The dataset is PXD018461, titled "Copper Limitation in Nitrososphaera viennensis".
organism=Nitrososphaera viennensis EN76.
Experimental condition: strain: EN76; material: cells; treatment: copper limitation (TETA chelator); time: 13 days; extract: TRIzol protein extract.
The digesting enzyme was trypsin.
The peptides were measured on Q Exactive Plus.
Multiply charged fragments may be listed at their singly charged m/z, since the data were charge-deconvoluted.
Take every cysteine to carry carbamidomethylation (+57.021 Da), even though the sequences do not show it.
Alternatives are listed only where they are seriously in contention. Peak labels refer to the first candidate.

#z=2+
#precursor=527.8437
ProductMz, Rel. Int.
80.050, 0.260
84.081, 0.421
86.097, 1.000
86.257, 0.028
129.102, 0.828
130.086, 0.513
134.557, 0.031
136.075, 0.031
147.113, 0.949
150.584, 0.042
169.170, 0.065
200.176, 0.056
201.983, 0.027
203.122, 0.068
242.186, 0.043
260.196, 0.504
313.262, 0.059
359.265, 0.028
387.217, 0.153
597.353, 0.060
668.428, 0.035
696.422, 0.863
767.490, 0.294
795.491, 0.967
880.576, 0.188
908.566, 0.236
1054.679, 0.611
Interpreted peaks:
84.081  immonium K-NH3
86.097  immonium L/I
129.102  y1-H2O
130.086  y1-NH3
147.113  y1
203.122  a2
242.186  y2-H2O
260.196  y2
359.265  y3
387.217  b3
597.353  b5
668.428  a6
696.422  b6
767.490  a7
795.491  b7
880.576  a8
908.566  b8
1054.679  precursor
Match: VMRPLVVLK (0.99)
Modified residues: none
Monoisotopic mass: 1053.6733 Da
Error: -0.4 ppm
Explained intensity: 93%
Cleavages seen: 5 of 8
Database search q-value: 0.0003
Protein match: DNA-directed RNA polymerase subunit beta (rpoB, A0A060HG39)
Position in protein: 537-545
Taxon: Nitrososphaera viennensis